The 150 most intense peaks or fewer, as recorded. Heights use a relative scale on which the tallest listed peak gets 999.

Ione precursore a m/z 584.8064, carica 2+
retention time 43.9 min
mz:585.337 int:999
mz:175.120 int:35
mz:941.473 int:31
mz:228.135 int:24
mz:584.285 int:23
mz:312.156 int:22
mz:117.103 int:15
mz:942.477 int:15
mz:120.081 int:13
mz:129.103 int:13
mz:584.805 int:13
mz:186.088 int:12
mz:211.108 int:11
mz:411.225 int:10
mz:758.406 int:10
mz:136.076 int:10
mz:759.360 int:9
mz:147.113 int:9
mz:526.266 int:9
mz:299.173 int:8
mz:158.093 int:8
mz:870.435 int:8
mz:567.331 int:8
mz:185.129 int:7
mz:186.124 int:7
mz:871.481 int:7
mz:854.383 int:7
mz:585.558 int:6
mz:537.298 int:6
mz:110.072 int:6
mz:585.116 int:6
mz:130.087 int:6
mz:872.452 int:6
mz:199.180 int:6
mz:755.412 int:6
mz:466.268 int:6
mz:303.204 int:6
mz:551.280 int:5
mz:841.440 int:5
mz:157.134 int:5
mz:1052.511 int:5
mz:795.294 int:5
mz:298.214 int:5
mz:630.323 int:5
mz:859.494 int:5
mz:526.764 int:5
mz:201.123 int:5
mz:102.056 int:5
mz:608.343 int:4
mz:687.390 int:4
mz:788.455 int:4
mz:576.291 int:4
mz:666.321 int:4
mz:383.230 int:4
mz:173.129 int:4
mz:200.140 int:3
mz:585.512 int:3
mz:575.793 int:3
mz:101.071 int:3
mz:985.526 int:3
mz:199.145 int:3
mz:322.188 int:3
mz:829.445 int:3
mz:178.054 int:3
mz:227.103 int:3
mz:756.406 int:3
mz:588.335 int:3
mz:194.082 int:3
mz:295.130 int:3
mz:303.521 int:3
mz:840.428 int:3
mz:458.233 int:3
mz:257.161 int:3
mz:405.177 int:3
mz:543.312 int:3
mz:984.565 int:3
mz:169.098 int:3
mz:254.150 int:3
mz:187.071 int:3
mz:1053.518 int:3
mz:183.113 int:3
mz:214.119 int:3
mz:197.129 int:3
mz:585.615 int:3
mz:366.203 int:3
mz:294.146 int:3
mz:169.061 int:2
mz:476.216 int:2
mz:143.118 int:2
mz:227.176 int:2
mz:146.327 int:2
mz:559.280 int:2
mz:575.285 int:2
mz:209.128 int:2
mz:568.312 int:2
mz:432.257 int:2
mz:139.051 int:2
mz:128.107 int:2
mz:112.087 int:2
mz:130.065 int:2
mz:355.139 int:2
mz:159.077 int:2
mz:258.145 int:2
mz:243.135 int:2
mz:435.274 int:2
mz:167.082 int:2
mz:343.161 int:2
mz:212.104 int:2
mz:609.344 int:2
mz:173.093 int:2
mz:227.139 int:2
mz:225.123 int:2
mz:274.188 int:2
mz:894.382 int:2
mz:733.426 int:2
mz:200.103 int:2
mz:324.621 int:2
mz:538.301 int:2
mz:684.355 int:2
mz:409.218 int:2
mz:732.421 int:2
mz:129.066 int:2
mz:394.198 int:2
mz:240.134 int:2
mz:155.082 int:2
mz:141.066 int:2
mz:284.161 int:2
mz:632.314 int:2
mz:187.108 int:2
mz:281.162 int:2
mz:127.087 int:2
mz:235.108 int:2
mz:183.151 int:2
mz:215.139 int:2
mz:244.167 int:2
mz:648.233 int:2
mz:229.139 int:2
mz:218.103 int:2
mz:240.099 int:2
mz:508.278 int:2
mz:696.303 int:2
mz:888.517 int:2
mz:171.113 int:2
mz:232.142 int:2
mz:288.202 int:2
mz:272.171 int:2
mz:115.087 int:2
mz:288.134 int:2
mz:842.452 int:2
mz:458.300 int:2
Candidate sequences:
#1 VQADFAAYGVK | 0.99
Modifications: none
Molecular formula: C54H81N13O16
Calculated monoisotopic mass: 1167.5924 Da
Precursor error: +5.0 ppm
Share of listed intensity explained: 13%
From protein: Threonine synthase (thrC, A0ABT6TRQ8)
Position in protein: 356-366
Matched peaks: 941.473 y(9) | 228.135 b(2) | 942.477 y(9) 13C | 120.081 Imm-F | 129.103 y(1)-H2O | 584.805 precursor++ | 211.108 b(2)-NH3 | 136.076 Imm-Y | 147.113 y(1) | 526.266 y(10)-H2O++ | 299.173 b(3) | 870.435 y(8) | 130.087 y(1)-NH3 | 755.412 y(7) | 466.268 y(4) | 303.204 y(3) | 1052.511 y(10)-NH3 | 526.764 y(10)-H2O++ 13C | 608.343 y(6) | 576.291 precursor-NH3++ | 200.140 a(2) | 101.071 Imm-Q | 405.177 int ADFA | 1053.518 y(10)-NH3 13C | 609.344 y(6) 13C | 281.162 b(3)-H2O | 229.139 b(2) 13C

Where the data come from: The sample derives from Cohnella sp. A xanthan-degrading Cohnella sp. isolate from spoiled food thickener was grown on LB, glucose mineral medium or xanthan mineral medium. Culture supernatant secretomes (three biological replicates per medium) were compared by label-free proteomics to find xanthan-induced enzymes, leading to the xanthanase CspXan9 and its novel CBM66 xanthan-binding module. Sample details: strain: 56 VKM B-36720; genome: JAZDQE000000000; material: culture supernatant (secretome); extract: in-gel tryptic digest. Cleaved with trypsin. Acquisition details: instrument Q Exactive HF, fragmentation HCD.